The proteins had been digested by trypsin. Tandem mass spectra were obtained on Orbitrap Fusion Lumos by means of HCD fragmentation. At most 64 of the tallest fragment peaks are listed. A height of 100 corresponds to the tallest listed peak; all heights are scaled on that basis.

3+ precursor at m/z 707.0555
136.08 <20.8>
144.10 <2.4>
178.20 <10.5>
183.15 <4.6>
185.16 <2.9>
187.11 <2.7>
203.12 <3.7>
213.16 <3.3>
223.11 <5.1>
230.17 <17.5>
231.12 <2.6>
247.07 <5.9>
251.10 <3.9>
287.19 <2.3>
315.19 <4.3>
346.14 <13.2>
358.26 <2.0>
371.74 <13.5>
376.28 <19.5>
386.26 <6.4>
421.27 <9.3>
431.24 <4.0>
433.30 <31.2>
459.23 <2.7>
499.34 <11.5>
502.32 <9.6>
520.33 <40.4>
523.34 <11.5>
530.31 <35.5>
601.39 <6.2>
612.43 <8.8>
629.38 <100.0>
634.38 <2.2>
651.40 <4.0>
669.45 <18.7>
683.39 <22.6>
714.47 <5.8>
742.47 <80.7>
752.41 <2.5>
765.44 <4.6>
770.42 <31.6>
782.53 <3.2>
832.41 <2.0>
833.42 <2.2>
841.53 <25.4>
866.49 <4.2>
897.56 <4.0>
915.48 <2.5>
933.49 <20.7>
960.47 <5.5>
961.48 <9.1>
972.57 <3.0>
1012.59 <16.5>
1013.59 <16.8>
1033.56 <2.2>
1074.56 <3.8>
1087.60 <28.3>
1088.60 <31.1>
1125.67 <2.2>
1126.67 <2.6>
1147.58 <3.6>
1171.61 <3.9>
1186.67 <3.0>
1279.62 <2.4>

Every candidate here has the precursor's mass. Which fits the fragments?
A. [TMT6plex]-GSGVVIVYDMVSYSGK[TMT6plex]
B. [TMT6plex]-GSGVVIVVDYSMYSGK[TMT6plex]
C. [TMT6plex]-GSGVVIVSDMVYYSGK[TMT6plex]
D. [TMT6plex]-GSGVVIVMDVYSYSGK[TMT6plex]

D, which is [TMT6plex]-GSGVVIVMDVYSYSGK[TMT6plex].

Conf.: 99%
Fragment matches: b5 629.38; b6 742.47; y3 520.33; b4 530.31; y5 770.42; y2 433.30; b9 M+1 1088.60; b9 1087.60; b7 841.53; y4 683.39; imm Y 136.08; y6 933.49; y1 376.28; cleaved tag 230.17; internal VMD 346.14; y3-18 502.32; a5 601.39; internal MD 247.07; a6 714.47; internal YS-28 223.11; b3 431.24; internal YS 251.10; internal VM-28 203.12; y8 1147.58; internal VI 213.16; b8 972.57; b10 1186.67; internal VI-28 185.16; internal IVMD 459.23; internal VM 231.12; y5-18 752.41; y6-18 915.48; b1 287.19; y1-18 358.26
Probable co-eluting peptide: [TMT6plex]-GVLLGIDDLQTNQFK[TMT6plex], charge 3, m/z 707.08; its peaks: b2 386.26; b3 499.34; y2 523.34; b4 612.43; y3 651.40; b5 669.45; y4 765.44; b6 782.53; y5 866.49; b7 897.56; b8 1012.59; b9 1125.67